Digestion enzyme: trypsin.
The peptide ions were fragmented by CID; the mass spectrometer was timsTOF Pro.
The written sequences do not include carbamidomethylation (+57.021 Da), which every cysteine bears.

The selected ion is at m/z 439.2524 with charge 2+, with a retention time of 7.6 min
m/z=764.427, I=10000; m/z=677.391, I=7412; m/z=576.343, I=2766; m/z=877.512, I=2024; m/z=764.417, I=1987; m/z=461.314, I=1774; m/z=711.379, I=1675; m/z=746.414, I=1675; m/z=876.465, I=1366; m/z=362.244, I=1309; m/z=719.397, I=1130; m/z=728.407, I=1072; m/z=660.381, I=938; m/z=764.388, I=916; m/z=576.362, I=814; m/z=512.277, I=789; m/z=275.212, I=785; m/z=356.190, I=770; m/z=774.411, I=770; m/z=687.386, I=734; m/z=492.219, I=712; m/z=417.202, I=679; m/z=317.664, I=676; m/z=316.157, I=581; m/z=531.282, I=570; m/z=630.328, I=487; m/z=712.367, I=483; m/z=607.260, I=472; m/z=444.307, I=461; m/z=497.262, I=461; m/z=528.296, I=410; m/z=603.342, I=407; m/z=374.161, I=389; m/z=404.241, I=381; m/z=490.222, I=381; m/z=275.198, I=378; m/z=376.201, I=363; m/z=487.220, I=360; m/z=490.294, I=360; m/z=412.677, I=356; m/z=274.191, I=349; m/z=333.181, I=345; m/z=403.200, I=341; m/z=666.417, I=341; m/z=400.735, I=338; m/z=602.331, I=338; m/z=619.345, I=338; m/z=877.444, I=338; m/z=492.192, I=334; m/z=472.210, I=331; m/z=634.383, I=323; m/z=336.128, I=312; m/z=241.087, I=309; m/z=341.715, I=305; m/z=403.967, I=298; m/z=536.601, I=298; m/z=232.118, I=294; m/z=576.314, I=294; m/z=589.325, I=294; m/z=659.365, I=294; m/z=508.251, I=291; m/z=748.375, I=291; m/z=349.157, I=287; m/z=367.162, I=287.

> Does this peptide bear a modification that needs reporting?
None.

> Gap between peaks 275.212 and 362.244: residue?
Taking the difference yields 87.032, in agreement with serine (S), residue mass 87.032.

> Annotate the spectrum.
  275.212 y2+ +KK
  362.244 y3+ +S
  461.314 y4+ +V
  576.343 y5+ +D
  677.391 y6+ +T
  764.427 y7+ +S
  417.202 b4+
  746.414 y7-H2O+
  877.512 prec+
  316.157 int TDV

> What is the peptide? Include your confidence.
1. LSTDVSKK [0.99]